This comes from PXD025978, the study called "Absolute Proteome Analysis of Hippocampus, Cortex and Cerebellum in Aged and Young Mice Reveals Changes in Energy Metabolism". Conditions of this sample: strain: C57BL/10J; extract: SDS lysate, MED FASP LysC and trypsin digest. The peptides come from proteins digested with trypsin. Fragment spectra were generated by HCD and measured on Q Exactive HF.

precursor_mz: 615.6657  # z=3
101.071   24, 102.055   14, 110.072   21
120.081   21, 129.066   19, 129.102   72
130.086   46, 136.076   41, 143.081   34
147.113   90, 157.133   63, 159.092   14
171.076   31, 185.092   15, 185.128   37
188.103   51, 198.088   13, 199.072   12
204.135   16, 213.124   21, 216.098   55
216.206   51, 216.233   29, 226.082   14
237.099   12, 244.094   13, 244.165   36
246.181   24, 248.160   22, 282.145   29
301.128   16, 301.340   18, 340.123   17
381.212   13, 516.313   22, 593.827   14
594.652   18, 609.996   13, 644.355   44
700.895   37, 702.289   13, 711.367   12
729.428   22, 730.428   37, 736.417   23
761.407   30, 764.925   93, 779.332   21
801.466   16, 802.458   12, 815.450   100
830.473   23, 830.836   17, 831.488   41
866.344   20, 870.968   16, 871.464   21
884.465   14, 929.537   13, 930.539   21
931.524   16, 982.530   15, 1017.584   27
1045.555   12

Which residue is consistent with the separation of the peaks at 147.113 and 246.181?
The step is 99.068; valine (V) has residue mass 99.068 and matches it.

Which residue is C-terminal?
Lysine, symbol K.

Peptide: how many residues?
18 residues.

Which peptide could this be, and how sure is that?
NTTGALTTRLANDAAQVK
Confidence: very strong, 99%
Alternatives: nothing close

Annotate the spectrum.
y16++ at 815.450 | y15++ at 764.925 | y1 at 147.113 | y1-H2O at 129.102 | b2 at 216.098 | a2 at 188.103 | y1-NH3 at 130.086 | y12++ at 644.355 | y13++ at 700.895 | imm. Q at 101.071 | y2 at 246.181 | y14++ at 736.417 | y5 at 516.313 | y11++ at 593.827 | parent-NH3+++ at 609.996 | b2-H2O at 198.088 | b2-NH3 at 199.072

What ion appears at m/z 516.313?
What appears at m/z 516.313 is y5, namely the last 5 residues (AAQVK), charge 1+.